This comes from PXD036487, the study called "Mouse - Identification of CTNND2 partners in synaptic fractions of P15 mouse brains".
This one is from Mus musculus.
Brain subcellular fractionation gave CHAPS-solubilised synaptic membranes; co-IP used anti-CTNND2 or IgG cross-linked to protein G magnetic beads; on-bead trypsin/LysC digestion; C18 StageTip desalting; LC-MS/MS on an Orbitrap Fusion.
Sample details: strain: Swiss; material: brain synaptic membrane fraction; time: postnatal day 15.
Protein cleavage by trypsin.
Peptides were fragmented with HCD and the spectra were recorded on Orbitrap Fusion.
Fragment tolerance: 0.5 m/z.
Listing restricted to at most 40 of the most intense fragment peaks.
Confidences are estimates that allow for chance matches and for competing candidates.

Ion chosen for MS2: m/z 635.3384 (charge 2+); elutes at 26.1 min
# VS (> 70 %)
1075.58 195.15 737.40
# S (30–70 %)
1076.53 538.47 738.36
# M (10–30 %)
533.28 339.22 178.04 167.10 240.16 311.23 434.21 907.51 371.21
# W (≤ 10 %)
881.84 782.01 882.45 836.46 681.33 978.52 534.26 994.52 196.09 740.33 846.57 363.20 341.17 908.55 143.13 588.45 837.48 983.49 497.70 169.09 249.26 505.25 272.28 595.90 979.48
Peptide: GHPAAVPGPDVPR [0.99]
Modified residues: none
Monoisotopic mass: 1268.6626 Da
Bonds covered: 7 of 12
From protein: Melanoma-associated antigen E1 (Magee1, Q6PCZ4)
Taxon: Mus musculus
Neutral mass: 1268.662 Da
Order taken from the database: G1-H2, P7-D10, P12-R13
What each peak is: 167.10 a2 | 178.04 b2-NH3 | 195.15 b2 | 272.28 y2 | 363.20 b4 | 371.21 y3 | 434.21 b5 | 505.25 a6 | 533.28 b6 | 534.26 b6 isotope | 538.47 y11++ | 737.40 y7 | 738.36 y7 isotope | 836.46 y8 | 882.45 b10-NH3 | 907.51 y9 | 908.55 y9 isotope | 978.52 y10 | 979.48 y10 isotope | 1075.58 y11 | 1076.53 y11 isotope